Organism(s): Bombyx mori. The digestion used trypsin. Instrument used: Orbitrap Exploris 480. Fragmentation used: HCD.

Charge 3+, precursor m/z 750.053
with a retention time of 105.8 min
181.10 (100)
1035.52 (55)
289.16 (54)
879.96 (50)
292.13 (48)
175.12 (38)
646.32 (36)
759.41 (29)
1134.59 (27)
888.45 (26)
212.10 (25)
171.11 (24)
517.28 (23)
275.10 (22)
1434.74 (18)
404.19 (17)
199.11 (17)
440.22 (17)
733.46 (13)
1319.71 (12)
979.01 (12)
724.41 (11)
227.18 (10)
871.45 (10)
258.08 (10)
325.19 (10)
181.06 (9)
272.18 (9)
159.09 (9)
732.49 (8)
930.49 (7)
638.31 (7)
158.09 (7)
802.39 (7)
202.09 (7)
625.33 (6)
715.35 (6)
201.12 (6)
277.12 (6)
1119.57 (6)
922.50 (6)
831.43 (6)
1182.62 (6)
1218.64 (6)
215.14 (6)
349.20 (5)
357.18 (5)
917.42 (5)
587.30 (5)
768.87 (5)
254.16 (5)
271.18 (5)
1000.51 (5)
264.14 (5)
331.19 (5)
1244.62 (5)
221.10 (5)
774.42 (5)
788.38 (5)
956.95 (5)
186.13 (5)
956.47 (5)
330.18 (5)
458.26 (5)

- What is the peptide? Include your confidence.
  YQPTPNIDK(cam)VFEIEIDGGR 85%

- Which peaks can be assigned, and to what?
  181.10 -> internal PT-18, 1035.52 -> y9, 289.16 -> y3, 879.96 -> y15(2+), 292.13 -> b2, 175.12 -> y1, 646.32 -> y6, 759.41 -> y7, 1134.59 -> y10, 888.45 -> y8, 212.10 -> internal PN, 171.11 -> internal PT-28, 517.28 -> y5, 275.10 -> b2-17, 1434.74 -> y12, 404.19 -> y4, 199.11 -> internal PT, 440.22 -> internal PNID, 1319.71 -> y11, 979.01 -> y17(2+), 724.41 -> internal PNIDK(cam)V, 871.45 -> y15-17(2+), 325.19 -> internal PNI, 930.49 -> y16(2+), 158.09 -> y1-17, 625.33 -> internal PNIDK(cam), 277.12 -> internal FE, 831.43 -> y14(2+), 264.14 -> a2, 774.42 -> y13(2+)

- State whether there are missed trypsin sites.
  None were missed.

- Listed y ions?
  y1, y3, y4, y5, y6, y7, y8, y9, y10, y11, y12, y13, y14, y15, y16 and y17.